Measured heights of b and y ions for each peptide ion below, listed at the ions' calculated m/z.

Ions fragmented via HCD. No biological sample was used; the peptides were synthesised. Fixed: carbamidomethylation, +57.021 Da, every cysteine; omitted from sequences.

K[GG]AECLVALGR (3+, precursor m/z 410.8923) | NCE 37
416.26   100 <y4>
515.33   37 <y5>
345.22   24 <y3>
603.26   24 <b4>
175.12   22 <y1>
443.22   19 <b3>
314.18   15 <b2>
232.14   14 <y2>
716.34   13 <b5>
628.41   3 <y6>
222.12   2 <b3++>
302.13   2 <b4++>
788.44   1 <y7>

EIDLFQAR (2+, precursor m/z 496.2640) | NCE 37
521.28   100 <y4>
749.39   67 <y6>
374.21   45 <y3>
634.37   40 <y5>
175.12   34 <y1>
246.16   24 <y2>
243.13   4 <b2>
358.16   3 <b3>
862.48   2 <y7>
261.15   1 <y4++>

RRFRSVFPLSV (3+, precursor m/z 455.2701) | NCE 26
580.35   100 <b9++>
205.12   46 <y2>
475.28   35 <b7++>
118.09   18 <y1>
623.86   14 <b10++>
523.80   7 <b8++>
415.26   2 <y4>
401.74   1 <b6++>

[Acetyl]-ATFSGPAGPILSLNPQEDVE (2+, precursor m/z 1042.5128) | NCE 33
716.31   100 <y6>
362.17   67 <b3>
215.10   58 <b2>
449.20   37 <b4>
603.28   20 <b6>
247.13   17 <y2>
506.22   17 <b5>
148.06   16 <y1>
674.31   14 <b7>
731.34   14 <b8>
941.47   12 <b10>

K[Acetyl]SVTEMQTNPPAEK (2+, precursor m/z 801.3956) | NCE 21
541.30   100 <y5>
1061.49   47 <b9>
1245.58   33 <y11>
1015.49   25 <y9>
357.21   17 <b3>
1144.53   16 <y10>
1344.65   15 <y12>
258.14   14 <b2>
756.39   14 <y7>
884.45   14 <y8>
655.34   11 <y6>
444.25   9 <y4>
458.26   8 <b4>
587.30   8 <b5>
846.40   8 <b7>
718.34   7 <b6>
276.16   6 <y2>
947.45   5 <b8>
1326.64   5 <b12>
147.11   4 <y1>
672.83   4 <y12++>
1158.55   4 <b10>
1455.68   4 <b13>
1431.68   3 <y13>
347.19   1 <y3>

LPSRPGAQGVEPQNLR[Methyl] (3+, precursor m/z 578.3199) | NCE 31
641.37   100 <y5>
810.43   87 <y15++>
321.19   39 <y5++>
761.91   36 <y14++>
770.42   35 <y6>
864.47   22 <b9>
432.74   20 <b9++>
302.22   15 <y2>
926.51   12 <y8>
482.27   11 <b10++>
1092.58   11 <b11>
963.54   9 <b10>
416.26   8 <y3>
544.32   8 <y4>
546.79   8 <b11++>
807.45   7 <b8>
189.13   6 <y1>
404.23   5 <b8++>
679.39   5 <b7>
454.28   4 <b4>
211.14   3 <b2>
869.48   3 <y7>
591.81   2 <y11++>
640.34   2 <y12++>
718.39   2 <y13++>
272.66   1 <y4++>
608.35   1 <b6>
1279.68   1 <y12>

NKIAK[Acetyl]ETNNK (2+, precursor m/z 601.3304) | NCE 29
846.43   100 <y7>
959.52   89 <y8>
243.15   43 <b2>
356.23   41 <b3>
775.39   22 <y6>
544.31   19 <y9++>
476.25   14 <y4>
605.29   14 <y5>
427.27   10 <b4>
597.37   10 <b5>
147.11   7 <y1>
261.16   7 <y2>
375.20   7 <y3>
941.51   7 <b8>
726.41   6 <b6>
1055.55   5 <b9>
827.46   4 <b7>
480.26   3 <y8++>

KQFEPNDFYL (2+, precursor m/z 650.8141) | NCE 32
859.39   100 <b7>
1006.46   70 <b8>
295.17   54 <y2>
533.27   40 <b4>
132.10   22 <y1>
430.20   12 <b7++>
404.23   11 <b3>
744.37   9 <b6>
1169.53   9 <b9>
768.36   7 <y6>
257.16   5 <b2>
372.69   3 <b6++>
630.32   3 <b5>
315.67   1 <b5++>
503.74   1 <b8++>

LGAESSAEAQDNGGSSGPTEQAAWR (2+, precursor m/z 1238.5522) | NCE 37
175.12   100 <y1>
631.33   99 <y5>
1015.50   88 <y9>
503.27   81 <y4>
432.24   77 <y3>
361.20   72 <y2>
1417.65   67 <y14>
958.47   61 <y8>
1102.53   58 <y10>
1303.60   58 <y13>
171.11   55 <b2>
242.15   49 <b3>
1532.67   44 <y15>
1246.58   35 <y12>
760.37   34 <y6>
1189.56   34 <y11>
371.19   32 <b4>
1731.77   31 <y17>
1660.73   22 <y16>
745.34   13 <b8>
616.29   11 <b7>
861.42   11 <y7>
1860.81   11 <y18>
458.22   10 <b5>
709.33   9 <y14++>
545.26   7 <b6>
816.37   7 <b9>
1931.85   4 <y19>
944.43   3 <b10>
1287.54   3 <b14>

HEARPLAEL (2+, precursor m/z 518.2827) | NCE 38
898.50   100 <y8>
769.46   66 <y7>
267.11   33 <b2>
352.70   19 <b6++>
132.10   17 <y1>
452.74   17 <b8++>
388.21   15 <b7++>
775.42   13 <b7>
542.32   10 <y5>
494.25   8 <b4>
904.46   8 <b8>
704.38   6 <b6>
247.63   4 <b4++>
698.42   4 <y6>
296.15   3 <b5++>
338.15   3 <b3>
332.18   2 <y3>